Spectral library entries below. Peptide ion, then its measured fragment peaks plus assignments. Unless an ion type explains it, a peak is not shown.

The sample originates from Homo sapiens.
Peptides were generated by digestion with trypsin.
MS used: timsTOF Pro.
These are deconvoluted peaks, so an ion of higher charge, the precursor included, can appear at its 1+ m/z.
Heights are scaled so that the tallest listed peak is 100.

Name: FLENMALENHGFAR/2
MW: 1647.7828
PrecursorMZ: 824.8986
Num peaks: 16
246.156 15 y2
372.190 12 b3-H2O
390.202 16 b3
450.242 82 y4
587.303 59 y5
684.322 13 y6-NH3
689.297 30 b6-NH3
701.342 47 y6
830.390 100 y7
943.480 46 y8
1014.517 83 y9
1145.547 38 y10
1259.601 31 y11
1388.642 60 y12
1474.677 3 b13
1483.714 30 y13-H2O
Posterior probability: 0.99